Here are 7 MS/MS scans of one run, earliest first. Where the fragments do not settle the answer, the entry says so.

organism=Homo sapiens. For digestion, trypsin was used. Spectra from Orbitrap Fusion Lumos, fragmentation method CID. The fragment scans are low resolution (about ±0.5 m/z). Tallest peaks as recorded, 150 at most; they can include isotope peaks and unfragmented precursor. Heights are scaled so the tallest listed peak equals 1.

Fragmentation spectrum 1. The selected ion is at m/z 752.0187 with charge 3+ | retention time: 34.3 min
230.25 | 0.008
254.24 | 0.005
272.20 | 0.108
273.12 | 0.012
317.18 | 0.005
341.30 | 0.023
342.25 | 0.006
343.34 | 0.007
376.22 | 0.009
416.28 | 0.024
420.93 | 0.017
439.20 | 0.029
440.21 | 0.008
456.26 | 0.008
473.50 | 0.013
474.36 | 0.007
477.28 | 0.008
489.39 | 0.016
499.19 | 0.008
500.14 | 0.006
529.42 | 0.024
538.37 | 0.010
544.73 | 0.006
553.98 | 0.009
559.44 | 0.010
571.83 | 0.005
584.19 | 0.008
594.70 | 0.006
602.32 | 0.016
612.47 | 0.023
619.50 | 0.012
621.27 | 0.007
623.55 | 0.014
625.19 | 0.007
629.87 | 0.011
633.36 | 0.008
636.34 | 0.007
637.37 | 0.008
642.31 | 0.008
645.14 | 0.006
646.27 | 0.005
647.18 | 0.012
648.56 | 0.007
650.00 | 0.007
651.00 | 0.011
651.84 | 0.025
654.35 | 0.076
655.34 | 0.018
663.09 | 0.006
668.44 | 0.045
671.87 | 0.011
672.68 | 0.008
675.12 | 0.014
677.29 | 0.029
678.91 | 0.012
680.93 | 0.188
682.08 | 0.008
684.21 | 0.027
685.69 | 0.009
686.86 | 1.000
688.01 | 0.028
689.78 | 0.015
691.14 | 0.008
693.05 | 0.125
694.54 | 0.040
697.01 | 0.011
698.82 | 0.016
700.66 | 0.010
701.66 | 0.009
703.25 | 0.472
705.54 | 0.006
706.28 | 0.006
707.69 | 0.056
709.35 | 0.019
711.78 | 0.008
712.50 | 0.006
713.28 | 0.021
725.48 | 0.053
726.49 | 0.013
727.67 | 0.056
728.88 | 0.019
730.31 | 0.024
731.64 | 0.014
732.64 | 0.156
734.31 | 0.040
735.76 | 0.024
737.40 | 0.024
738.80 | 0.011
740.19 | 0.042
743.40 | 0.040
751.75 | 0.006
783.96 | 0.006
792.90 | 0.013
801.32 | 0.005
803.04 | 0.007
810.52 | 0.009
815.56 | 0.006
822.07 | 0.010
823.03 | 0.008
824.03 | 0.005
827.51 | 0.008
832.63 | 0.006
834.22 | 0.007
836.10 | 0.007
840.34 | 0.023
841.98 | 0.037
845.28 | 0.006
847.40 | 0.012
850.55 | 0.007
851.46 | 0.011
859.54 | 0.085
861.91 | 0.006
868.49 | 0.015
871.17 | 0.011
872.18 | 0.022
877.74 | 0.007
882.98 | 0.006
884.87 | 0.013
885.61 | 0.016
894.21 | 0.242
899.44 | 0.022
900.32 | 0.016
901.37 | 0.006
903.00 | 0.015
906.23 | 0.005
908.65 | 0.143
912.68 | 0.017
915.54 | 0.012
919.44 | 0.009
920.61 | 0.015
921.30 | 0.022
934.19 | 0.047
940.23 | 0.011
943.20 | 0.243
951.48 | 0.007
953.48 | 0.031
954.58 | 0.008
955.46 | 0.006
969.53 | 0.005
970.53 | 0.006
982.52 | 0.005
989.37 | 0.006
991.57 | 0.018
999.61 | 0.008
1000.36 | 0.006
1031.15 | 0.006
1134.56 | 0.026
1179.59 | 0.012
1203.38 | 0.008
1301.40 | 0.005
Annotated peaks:
y2 +PR	272.20
y3 +S(ph)	439.20
y11^2	707.69
b2 +(tmt)-SV	416.28
b4 +PV	612.47
b6 +NN	840.34
b7 +L	953.48
b10^2 +PER	668.44
b14^2	908.65
y3-H3PO4	341.30
y6-H3PO4	654.35
y6-H2O	734.31
b11-H3PO4^2	703.25
b13-H2O^2	841.98
b14-H3PO4^2	859.54
b14-H2O^2	899.44
b15-H3PO4^2	943.20
y3+i	440.21
y6-H3PO4+i	655.34
b7+i	954.58
Interpretation: (tmt)-SVPVNNLPERS(ph)PTDS(ph)PR [very high]
Mods: a TMT 6/10/11-plex tag on the N-terminus, phosphorylation on S11 and phosphorylation on S15; Theoretical neutral mass: 2253.0395 Da; Backbone bonds with an ion: 7 of 16; Order not fixed by the main ion series: S1-V2, P3-V4, P8-R10, S11-D14, P16-R17

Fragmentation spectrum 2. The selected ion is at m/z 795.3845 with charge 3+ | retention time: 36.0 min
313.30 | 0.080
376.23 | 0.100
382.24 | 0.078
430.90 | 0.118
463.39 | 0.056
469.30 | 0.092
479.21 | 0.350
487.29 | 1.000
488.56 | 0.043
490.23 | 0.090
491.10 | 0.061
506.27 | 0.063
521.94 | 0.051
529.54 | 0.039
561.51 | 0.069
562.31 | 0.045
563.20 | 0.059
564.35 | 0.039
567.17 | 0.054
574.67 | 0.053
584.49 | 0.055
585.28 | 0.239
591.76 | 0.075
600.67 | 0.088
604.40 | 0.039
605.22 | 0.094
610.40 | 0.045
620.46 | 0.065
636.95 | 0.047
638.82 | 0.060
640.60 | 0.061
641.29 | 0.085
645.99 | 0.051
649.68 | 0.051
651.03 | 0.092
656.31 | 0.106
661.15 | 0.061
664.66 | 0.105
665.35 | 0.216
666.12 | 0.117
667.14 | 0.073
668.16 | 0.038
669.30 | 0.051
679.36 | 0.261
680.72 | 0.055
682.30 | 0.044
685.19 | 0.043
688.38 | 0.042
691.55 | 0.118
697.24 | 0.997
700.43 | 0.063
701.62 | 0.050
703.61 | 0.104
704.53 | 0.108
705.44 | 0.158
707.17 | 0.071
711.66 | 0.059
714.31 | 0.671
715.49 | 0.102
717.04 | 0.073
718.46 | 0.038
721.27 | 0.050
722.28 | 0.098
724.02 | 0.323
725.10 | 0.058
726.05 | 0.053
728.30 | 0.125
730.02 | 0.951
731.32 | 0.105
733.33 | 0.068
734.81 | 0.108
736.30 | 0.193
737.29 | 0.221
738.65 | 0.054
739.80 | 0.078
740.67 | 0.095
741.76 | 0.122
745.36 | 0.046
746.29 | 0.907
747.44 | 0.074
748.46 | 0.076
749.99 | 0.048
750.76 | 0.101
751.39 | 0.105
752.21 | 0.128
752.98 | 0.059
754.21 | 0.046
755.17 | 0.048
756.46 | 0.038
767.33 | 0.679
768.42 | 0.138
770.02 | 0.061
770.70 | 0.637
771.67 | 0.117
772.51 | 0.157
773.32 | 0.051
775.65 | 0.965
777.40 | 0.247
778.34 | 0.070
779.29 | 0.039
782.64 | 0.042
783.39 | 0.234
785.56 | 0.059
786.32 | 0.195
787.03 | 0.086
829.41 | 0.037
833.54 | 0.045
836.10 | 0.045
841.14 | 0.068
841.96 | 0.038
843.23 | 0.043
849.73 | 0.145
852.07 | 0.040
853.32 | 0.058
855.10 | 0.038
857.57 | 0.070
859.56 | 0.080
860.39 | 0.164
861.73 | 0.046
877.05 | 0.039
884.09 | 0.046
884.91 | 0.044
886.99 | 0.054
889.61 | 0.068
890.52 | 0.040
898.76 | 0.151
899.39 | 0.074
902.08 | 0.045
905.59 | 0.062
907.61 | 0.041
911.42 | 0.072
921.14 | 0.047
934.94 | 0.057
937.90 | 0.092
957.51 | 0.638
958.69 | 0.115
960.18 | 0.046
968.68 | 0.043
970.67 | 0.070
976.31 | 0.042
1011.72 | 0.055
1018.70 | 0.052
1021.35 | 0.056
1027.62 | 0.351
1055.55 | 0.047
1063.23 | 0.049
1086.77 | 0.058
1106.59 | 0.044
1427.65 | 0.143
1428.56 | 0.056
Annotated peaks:
y8	860.39
y8^2	430.90
y9 +P	957.51
y9^2	479.21
y14^2	777.40
b10	1427.65
b10^2	714.31
b10-H3PO4^2	665.35
b10-H2O^2	705.44
b14-H3PO4^2	859.56
y9+i	958.69
b10+i	1428.56
Interpretation: (tmt)-YSTLHTQS(ph)AEPPPPPEPAR [very low]; (tmt)-YS(ph)TLHTQSAEPPPPPEPAR [very low]; (tmt)-YST(ph)LHTQSAEPPPPPEPAR [very low]; (tmt)-YSTLHT(ph)QSAEPPPPPEPAR [very low]
These differ only in where the modification sits.

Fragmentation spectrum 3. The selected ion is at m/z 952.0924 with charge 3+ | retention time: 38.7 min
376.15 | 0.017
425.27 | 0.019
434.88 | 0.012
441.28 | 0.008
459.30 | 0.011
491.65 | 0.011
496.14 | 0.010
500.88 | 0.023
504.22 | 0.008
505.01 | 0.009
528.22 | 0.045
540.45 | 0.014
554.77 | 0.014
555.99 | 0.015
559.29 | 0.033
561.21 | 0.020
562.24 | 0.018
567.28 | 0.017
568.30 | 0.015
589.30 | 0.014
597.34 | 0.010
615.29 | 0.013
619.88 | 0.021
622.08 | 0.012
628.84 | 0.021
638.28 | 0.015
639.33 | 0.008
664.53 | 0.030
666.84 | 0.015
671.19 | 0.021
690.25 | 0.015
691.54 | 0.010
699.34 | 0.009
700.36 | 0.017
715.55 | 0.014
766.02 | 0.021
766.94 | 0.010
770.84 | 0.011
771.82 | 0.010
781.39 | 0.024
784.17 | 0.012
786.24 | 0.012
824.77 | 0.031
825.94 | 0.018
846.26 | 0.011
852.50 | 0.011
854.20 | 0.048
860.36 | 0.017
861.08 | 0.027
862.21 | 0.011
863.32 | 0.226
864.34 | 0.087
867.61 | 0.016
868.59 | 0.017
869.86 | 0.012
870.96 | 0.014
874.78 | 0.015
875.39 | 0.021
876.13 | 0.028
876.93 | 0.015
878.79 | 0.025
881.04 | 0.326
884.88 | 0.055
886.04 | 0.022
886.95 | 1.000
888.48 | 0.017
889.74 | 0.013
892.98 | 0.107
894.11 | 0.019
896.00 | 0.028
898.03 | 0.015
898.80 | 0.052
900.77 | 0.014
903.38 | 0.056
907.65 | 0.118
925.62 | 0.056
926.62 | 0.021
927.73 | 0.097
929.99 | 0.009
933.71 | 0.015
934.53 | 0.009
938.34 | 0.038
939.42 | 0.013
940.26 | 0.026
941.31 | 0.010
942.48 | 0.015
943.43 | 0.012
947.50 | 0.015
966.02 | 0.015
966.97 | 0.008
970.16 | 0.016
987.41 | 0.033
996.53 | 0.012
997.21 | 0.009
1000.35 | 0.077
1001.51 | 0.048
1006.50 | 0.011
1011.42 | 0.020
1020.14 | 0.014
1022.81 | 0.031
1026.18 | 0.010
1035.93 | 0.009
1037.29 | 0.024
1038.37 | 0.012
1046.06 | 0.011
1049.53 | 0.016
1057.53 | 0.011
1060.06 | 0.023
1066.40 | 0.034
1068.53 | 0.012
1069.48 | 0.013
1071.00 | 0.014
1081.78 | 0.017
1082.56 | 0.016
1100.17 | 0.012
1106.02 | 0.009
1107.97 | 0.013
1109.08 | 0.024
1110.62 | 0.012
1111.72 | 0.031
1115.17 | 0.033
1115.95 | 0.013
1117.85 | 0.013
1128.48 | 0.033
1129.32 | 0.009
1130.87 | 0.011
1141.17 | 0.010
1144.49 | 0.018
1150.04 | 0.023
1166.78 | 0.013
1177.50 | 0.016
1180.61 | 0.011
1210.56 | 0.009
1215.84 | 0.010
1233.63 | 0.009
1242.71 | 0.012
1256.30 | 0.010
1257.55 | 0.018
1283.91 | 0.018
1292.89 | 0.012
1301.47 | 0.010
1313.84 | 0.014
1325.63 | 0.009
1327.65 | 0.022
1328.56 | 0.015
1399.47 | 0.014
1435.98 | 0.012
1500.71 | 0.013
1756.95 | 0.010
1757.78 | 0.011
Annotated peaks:
y8	863.32
y9 +H	1000.35
y9^2	500.88
y10 +Q	1128.48
y11^2 +Q	628.84
y12 +A	1327.65
y12^2	664.53
y14^2 +YA	781.39
y15^2 +S	824.77
y17^2 +AA	896.00
y21^2	1115.17
b15^2	927.73
b18^2 +HPQ	1109.08
y17-H2O^2	886.95
b3-H3PO4	528.22
b8-H3PO4	1037.29
b15-H3PO4^2	878.79
b18-H3PO4^2	1060.06
y8+i	864.34
y9+i	1001.51
b8-H3PO4+i	1038.37
y10+i	1129.32
y12+i	1328.56
Interpretation: (tmt)-TQS(ph)SAS(ph)LAASYAAQQHPQAAASYR [low]; (tmt)-TQS(ph)S(ph)ASLAASYAAQQHPQAAASYR [very low]; (tmt)-T(ph)QSSAS(ph)LAASYAAQQHPQAAASYR [very low]; (tmt)-TQSS(ph)AS(ph)LAASYAAQQHPQAAASYR [very low]
These differ only in where the modification sits.

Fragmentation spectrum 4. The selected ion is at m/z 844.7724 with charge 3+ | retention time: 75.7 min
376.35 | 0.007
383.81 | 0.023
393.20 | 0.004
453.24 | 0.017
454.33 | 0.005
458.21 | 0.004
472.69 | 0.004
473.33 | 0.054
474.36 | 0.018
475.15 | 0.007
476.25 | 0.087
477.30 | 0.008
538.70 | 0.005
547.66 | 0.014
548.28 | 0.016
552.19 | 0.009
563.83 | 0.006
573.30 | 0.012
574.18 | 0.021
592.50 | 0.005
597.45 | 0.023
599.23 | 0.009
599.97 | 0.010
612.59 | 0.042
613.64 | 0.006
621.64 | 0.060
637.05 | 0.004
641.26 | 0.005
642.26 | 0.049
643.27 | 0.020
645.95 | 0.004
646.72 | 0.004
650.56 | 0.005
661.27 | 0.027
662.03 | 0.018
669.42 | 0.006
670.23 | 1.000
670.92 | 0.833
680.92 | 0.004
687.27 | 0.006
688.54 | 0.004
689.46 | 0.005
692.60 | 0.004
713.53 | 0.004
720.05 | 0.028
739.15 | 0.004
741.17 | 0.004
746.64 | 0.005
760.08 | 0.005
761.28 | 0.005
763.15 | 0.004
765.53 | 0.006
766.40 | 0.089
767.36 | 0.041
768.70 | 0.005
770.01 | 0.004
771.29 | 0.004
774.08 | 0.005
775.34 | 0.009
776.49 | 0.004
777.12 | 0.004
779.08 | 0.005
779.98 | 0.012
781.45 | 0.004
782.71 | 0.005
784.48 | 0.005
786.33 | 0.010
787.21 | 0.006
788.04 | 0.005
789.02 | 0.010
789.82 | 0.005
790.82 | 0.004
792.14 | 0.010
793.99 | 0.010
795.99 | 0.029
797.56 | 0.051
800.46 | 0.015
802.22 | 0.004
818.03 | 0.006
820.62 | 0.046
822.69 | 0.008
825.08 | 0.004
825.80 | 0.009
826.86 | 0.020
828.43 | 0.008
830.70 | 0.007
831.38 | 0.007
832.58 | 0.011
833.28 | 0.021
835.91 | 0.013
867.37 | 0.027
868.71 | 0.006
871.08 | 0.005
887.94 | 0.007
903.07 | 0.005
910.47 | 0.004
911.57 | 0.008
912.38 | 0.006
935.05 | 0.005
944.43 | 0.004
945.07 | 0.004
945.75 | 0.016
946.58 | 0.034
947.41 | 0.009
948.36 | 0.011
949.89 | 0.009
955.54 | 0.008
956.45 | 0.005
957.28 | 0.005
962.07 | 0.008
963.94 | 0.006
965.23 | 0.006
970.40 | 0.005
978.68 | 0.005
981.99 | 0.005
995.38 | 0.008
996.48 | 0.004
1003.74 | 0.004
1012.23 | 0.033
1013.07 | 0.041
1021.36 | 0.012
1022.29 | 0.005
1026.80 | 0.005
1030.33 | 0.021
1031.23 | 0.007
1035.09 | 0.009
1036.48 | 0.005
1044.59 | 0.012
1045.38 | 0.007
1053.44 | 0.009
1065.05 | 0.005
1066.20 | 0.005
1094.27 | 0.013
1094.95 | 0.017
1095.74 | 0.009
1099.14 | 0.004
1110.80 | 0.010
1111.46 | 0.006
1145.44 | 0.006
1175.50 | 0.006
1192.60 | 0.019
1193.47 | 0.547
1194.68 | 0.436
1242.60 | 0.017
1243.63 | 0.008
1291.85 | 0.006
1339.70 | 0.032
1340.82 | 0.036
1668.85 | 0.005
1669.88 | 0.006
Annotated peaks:
y2 +PK(tmt)	473.33
y5 +PPV	766.40
y5^2	383.81
y10	1339.70
y10^2	670.23
y11^2 +V	720.05
b4	642.26
b9	1193.47
b9^2	597.45
y7-H3PO4^2	476.25
y10-H2O^2	661.27
y11-H3PO4	1340.82
y2+i	474.36
b4+i	643.27
y5+i	767.36
Interpretation: (tmt)-EGPEPPEEVPPPTT(ph)PPVPK(tmt) [high]; (tmt)-EGPEPPEEVPPPT(ph)TPPVPK(tmt) [very low]
These differ only in where the modification sits.
Mods: a TMT 6/10/11-plex tag on the N-terminus, phosphorylation on T14 and a TMT 6/10/11-plex tag on K19; Theoretical neutral mass: 2531.2966 Da; Backbone bonds with an ion: 5 of 18; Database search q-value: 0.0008; Order not fixed by the main ion series: E1-E4, P5-E8, P10-T14, P15-V17, P18-K19

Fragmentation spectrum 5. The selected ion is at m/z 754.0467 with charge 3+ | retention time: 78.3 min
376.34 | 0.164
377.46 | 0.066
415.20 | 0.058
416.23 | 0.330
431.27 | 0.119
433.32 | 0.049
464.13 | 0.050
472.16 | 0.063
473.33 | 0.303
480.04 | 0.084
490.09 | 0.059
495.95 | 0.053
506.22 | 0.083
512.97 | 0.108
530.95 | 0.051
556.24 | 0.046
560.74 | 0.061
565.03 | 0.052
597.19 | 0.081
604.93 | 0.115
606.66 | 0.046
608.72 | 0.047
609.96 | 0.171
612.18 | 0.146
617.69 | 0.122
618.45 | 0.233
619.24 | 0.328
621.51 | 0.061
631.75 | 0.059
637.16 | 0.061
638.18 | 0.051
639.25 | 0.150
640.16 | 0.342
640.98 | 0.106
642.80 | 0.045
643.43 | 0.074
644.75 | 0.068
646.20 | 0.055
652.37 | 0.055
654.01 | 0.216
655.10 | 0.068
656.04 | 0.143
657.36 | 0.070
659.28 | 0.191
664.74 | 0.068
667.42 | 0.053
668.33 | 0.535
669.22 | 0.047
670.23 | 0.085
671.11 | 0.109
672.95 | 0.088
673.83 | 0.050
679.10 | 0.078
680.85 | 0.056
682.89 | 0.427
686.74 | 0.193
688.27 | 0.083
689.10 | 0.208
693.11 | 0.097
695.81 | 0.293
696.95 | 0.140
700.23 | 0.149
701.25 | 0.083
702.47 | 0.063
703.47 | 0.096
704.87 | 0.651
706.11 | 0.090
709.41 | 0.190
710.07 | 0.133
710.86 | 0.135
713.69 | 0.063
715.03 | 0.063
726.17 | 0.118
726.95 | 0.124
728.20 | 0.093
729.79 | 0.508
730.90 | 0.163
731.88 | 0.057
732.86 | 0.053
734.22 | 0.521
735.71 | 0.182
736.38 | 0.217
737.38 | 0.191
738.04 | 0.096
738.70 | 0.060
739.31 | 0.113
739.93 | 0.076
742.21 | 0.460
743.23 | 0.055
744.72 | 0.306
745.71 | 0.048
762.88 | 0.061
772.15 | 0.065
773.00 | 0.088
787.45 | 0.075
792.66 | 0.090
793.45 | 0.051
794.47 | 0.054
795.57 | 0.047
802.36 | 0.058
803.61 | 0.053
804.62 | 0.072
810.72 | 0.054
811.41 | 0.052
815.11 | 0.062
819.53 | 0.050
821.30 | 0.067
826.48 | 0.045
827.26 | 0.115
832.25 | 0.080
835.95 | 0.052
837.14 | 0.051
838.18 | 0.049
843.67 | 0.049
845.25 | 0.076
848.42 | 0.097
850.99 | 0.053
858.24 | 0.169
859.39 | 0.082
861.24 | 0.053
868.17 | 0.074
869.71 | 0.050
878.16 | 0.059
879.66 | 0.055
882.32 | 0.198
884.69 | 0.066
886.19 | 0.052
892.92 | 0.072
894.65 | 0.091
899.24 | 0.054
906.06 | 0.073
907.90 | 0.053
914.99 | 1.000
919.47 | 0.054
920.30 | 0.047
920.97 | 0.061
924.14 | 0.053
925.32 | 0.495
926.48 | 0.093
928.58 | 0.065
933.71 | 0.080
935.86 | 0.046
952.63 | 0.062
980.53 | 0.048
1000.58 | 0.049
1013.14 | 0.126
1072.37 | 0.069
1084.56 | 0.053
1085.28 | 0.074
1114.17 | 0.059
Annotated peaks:
y1 +K(tmt)	376.34
y2 +P	473.33
y3 +S(ph)	640.16
y6 +GDI	925.32
y9^2 +PLV	617.69
y11^2 +SS(ph)	744.72
b2 +(tmt)-SV	416.23
b11^2	668.33
b10^2 or b11-H3PO4^2	619.24
y3+i	640.98
Interpretation: (tmt)-SVPGTTSS(ph)PLVGDIS(ph)PK(tmt) [high]
Mods: a TMT 6/10/11-plex tag on the N-terminus, phosphorylation on S8, phosphorylation on S15 and a TMT 6/10/11-plex tag on K17; Theoretical neutral mass: 2259.1206 Da; Backbone bonds with an ion: 7 of 16; Order not fixed by the main ion series: S1-V2, P3-T6, S7-S8, P9-V11, G12-I14

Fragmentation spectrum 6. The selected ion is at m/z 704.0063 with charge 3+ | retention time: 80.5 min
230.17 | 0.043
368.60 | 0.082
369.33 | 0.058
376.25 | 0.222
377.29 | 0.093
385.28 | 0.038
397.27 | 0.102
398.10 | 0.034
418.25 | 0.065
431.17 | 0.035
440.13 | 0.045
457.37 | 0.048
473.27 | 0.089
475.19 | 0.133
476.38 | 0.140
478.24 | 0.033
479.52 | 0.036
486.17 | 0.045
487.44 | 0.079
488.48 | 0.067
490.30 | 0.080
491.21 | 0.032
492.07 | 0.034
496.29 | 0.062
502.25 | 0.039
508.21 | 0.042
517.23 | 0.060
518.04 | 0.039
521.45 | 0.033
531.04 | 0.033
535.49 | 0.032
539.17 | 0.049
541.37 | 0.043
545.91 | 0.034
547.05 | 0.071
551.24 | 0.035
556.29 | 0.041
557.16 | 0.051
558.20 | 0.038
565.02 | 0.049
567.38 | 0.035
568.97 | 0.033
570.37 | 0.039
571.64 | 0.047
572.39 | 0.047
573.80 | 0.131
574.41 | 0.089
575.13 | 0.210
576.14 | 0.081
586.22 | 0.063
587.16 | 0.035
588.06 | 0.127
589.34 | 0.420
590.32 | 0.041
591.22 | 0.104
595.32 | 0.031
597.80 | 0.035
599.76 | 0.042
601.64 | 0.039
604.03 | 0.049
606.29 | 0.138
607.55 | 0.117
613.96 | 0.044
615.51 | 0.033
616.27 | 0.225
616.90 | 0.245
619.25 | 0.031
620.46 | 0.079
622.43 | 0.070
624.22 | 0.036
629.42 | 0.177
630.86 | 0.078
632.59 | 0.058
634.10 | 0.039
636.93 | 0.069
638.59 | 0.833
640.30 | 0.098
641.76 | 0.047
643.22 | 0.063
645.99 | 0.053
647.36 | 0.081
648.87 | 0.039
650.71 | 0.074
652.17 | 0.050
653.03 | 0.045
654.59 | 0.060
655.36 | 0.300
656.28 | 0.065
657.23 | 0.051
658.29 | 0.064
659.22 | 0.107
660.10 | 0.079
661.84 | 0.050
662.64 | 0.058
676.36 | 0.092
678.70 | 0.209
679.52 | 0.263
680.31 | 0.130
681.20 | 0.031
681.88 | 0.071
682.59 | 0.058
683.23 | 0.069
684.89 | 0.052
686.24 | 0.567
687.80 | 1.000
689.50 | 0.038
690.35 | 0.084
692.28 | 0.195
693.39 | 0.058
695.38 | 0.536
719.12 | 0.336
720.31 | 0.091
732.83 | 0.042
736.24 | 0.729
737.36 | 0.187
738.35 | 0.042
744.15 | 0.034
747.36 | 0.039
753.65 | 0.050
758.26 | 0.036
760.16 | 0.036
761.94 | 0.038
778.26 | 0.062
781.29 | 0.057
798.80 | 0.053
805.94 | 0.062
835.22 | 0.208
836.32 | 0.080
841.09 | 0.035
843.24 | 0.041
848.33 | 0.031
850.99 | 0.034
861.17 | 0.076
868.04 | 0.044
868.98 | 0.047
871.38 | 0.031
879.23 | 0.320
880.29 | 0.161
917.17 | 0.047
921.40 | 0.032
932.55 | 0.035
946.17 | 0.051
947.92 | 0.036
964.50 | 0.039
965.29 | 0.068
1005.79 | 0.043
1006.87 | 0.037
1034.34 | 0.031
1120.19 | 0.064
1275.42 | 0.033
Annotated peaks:
y6	736.24
y6^2	368.60
y7 +V	835.22
y11^2	616.27
b4	606.29
b6 +GD	778.26
b7 +T	879.23
b10^2 +PGL	573.80
b11 +E	1275.42
b11^2	638.59
b12^2 +V	687.80
y6-NH3	719.12
y9-H3PO4^2	490.30
b4-H2O	588.06
b11-H2O^2	629.42
b12-H2O^2	678.70
y6-NH3+i	720.31
y7+i	836.32
b7+i	880.29
Interpretation: (tmt)-SMGTGDTPGLEVPSS(ph)PLR [moderate]; (tmt)-SMGTGDTPGLEVPS(ph)SPLR [very low]
These differ only in where the modification sits.

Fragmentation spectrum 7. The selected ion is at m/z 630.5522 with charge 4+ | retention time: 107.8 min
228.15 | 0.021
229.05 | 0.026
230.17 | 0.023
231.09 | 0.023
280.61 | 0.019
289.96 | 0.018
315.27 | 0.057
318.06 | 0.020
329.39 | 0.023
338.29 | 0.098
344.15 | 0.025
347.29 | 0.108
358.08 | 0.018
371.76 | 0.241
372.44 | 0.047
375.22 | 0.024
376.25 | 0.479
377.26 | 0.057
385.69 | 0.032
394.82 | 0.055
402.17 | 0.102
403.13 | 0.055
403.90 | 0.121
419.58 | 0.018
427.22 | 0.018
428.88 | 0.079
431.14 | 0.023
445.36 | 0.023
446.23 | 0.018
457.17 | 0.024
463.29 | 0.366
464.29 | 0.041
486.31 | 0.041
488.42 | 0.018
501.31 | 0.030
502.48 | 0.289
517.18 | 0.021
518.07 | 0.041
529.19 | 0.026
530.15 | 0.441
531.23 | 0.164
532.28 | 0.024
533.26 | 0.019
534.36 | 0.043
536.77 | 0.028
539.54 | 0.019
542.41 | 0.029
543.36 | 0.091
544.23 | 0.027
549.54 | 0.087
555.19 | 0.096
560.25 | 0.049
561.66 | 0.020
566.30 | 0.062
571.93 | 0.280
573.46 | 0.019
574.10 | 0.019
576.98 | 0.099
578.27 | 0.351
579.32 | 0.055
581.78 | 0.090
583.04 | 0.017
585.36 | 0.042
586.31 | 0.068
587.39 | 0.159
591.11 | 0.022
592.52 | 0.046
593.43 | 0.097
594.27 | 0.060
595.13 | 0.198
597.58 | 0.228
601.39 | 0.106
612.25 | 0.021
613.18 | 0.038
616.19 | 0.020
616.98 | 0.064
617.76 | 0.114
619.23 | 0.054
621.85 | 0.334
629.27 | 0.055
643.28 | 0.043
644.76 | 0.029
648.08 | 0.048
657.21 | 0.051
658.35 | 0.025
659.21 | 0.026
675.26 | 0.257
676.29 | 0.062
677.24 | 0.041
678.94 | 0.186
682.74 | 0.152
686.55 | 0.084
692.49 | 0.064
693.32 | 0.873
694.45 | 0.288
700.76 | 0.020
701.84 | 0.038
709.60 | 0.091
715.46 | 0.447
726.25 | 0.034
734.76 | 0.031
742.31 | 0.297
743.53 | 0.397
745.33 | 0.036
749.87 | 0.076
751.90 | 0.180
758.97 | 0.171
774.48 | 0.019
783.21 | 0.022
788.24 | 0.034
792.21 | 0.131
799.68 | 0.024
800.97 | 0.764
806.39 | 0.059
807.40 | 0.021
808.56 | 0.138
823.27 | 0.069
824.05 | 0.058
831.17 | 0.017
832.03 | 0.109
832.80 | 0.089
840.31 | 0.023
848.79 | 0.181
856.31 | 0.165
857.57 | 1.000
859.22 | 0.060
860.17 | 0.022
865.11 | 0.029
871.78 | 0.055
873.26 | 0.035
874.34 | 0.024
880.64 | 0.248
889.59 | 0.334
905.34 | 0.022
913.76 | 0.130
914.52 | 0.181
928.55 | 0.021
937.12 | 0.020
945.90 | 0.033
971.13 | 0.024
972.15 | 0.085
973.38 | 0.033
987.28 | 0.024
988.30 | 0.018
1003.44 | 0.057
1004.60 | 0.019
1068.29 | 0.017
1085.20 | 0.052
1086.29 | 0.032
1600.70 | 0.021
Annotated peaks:
y1 +K(tmt)	376.25
y2 +S	463.29
y3 +D	578.27
y4 +D	693.32
y4^2	347.29
y5 +I	806.39
y5^2	403.90
y9^2	617.76
y11^2 +S(ph)D	758.97
y13^2 +NF	889.59
y14^2 +L	945.90
b2 +(tmt)-GD	402.17
b3 +Q	530.15
b5 +VL	742.31
b5^2	371.76
b6 +N	856.31
b7 +F	1003.44
b9^2 +S(ph)D	643.28
b10^2 +A	678.94
b11^2 +E	743.53
b12 +D	1600.70
b12^2	800.97
b13^2 +L	857.57
b14^2 +I	913.76
y3-H2O	560.25
y13-H3PO4^2	840.31
b4-NH3	612.25
b12-H3PO4^2	751.90
b13-H3PO4^2	808.56
y10^2 or y4-H2O	675.26
b13-H2O^2 or b13-NH3^2	848.79
y1+i	377.26
y2+i	464.29
b3+i	531.23
y3+i	579.32
y5+i	807.40
b7+i	1004.60
Interpretation: (tmt)-GDQVLNFS(ph)DAEDLIDDSK(tmt) [very high]
Mods: a TMT 6/10/11-plex tag on the N-terminus, phosphorylation on S8 and a TMT 6/10/11-plex tag on K18; Theoretical neutral mass: 2518.1882 Da; Backbone bonds with an ion: 15 of 17; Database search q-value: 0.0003; Order not fixed by the main ion series: G1-D2, S8-D9